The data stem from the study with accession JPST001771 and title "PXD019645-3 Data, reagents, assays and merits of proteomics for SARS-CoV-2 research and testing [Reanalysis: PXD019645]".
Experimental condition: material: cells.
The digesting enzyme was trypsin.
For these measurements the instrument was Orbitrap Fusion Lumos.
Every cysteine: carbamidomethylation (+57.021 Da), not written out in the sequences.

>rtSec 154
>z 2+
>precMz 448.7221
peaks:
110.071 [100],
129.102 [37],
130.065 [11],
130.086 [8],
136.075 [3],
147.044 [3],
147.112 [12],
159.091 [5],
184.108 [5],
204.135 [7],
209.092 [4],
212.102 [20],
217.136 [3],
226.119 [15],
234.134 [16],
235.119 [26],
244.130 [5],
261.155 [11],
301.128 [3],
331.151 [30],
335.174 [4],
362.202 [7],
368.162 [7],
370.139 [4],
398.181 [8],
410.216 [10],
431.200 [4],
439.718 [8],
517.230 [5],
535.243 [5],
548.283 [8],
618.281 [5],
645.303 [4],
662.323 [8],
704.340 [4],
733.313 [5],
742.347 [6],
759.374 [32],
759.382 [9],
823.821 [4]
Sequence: HPNWTNK
P(correct): 99%
Mods: none; Formula: C40H57N13O11; Theoretical neutral mass: 895.4300 Da; Precursor mass error: -0.4 ppm; Matched intensity: 71%; Cleavages seen: 6 of 6; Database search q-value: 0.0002
Annotated peaks:
| m/z | ion |
|---|---|
| 110.071 | immonium H |
| 129.102 | y1-H2O+ |
| 130.086 | y1-NH3+ |
| 147.112 | y1+ |
| 159.091 | immonium W |
| 184.108 | internal PN-CO |
| 212.102 | internal PN |
| 235.119 | b2+ |
| 244.130 | y2-NH3+ |
| 261.155 | y2+ |
| 301.128 | internal NW |
| 331.151 | b3-H2O+ |
| 362.202 | y3+ |
| 398.181 | internal PNW |
| 439.718 | parent-H2O++ |
| 517.230 | b4-H2O+ |
| 535.243 | b4+ |
| 548.283 | y4+ |
| 618.281 | b5-H2O+ |
| 645.303 | y5-NH3+ |
| 662.323 | y5+ |
| 742.347 | y6-NH3+ |
| 759.382 | y6+ |